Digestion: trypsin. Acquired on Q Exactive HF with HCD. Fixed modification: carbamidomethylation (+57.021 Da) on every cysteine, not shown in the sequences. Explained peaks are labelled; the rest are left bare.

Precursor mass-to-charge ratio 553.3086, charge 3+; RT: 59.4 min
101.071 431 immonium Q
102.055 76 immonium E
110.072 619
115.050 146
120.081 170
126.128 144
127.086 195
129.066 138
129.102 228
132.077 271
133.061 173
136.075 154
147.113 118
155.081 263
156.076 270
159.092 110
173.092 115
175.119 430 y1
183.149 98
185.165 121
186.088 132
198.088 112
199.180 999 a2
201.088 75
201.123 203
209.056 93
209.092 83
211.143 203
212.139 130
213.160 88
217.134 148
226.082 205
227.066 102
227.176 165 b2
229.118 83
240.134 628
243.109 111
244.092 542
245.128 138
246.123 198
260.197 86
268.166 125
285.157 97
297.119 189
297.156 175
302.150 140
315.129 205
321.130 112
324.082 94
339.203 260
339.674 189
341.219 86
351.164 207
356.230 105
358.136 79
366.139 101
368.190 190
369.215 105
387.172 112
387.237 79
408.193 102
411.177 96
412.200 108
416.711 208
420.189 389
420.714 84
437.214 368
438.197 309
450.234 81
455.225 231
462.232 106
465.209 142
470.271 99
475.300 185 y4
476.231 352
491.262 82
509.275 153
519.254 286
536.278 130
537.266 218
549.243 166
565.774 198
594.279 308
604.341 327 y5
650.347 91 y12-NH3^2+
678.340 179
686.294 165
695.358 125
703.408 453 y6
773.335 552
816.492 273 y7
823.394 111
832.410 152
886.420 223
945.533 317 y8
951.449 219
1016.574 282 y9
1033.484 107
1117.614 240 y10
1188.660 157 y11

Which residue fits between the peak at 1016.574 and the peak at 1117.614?
Gap 101.040: threonine (T), residue mass 101.048.

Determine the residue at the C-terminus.
Arginine (R)

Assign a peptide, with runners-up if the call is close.
LIDQATAEIVETAKR
Confidence: 99%

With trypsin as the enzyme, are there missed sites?
1, after K14.